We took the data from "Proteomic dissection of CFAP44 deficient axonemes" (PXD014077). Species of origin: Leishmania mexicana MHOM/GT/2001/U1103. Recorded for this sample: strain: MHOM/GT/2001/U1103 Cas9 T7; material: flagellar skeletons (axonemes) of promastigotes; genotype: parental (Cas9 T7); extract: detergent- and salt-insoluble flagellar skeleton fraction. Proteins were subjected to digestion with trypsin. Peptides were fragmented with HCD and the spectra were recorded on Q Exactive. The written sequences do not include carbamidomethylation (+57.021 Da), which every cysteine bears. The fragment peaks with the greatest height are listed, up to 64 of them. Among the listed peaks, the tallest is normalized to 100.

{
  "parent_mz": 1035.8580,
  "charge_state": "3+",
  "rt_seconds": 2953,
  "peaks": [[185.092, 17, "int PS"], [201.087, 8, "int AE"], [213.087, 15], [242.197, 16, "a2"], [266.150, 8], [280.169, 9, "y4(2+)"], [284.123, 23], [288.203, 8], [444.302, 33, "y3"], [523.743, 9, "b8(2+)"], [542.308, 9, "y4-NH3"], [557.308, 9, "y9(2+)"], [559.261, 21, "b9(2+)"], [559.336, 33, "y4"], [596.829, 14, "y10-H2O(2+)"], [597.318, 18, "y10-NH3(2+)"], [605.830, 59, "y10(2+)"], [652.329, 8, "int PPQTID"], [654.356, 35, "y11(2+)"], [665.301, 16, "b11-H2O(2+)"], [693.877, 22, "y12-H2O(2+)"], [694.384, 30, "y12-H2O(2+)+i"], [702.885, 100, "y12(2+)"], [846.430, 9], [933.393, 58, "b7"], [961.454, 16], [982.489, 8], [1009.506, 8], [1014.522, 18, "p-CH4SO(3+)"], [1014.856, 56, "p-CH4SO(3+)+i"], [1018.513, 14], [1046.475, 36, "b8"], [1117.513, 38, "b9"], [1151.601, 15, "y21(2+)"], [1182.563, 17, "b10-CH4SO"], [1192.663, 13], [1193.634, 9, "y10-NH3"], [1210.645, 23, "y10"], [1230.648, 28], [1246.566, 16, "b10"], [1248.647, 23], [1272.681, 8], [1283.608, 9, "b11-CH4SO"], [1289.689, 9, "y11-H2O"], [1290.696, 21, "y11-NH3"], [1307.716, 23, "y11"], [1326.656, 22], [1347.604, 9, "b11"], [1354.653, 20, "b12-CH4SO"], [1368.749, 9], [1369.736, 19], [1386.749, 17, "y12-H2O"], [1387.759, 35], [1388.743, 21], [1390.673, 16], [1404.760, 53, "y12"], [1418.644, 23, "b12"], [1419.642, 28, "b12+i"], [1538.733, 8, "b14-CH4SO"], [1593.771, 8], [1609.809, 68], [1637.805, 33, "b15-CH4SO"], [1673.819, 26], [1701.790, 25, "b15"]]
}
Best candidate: RIM(+15.99)EEEELAETAPSVPPPPQTIDDLRR [almost certain, 99%]
Mods: oxidation on M3; Calculated monoisotopic mass: 3104.5448 Da; Explained intensity: 72%; Backbone bonds with an ion: 13 of 26; From protein: C2 domain-containing protein (LMXM_14_1440, E9APZ2); Neutral mass: 3104.552 Da; Order not shown by the fragments: R1-E6, P13-V15, P19-D23, L25-R27